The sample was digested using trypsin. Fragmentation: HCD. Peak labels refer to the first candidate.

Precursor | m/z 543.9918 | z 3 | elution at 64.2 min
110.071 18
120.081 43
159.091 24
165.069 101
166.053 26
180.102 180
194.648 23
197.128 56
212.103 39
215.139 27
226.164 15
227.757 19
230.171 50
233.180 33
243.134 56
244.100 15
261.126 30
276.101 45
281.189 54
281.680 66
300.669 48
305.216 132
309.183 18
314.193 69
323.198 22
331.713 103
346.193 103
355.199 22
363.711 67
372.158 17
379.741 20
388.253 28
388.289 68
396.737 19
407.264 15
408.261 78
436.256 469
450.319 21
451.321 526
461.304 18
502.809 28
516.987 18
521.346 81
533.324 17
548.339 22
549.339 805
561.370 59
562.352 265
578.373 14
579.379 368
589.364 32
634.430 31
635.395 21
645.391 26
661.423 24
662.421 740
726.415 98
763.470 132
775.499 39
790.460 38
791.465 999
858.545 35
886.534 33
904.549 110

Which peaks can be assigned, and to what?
{"y1 +K[TMTpro]": 451.321, "y1^2": 226.164, "y2 +Q": 579.379, "y3 +M[Oxidation]": 726.415, "y3^2": 363.711, "b1 +[TMTpro]-M": 436.256, "b2 +I": 549.339, "b3 +L": 662.421, "b4 +E": 791.465, "b5 +I": 904.549, "y2-H2O": 561.370, "y2-NH3": 562.352, "y2-NH3^2": 281.680, "y3-CH4SO^2": 331.713, "y3-NH3^2": 355.199, "y4-CH4SO": 775.499, "b5-H2O": 886.534, "a1": 408.261, "a2": 521.346, "a3": 634.430, "a4": 763.470, "int. LE-CO": 215.139, "int. LE": 243.134, "int. IM[Oxidation]": 261.126, "int. M[Oxidation]Q": 276.101, "cleaved tag": 305.216}

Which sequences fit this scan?
[TMTpro]-MILEIM[Oxidation]QK[TMTpro] (0.99)

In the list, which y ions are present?
y1, y2 and y3.

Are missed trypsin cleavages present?
No, none.

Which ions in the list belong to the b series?
b1, b2, b3, b4 and b5.

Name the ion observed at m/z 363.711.
The ion y3^2 gives the peak at m/z 363.711; it corresponds to the last 3 residues (MQK), charge 2+.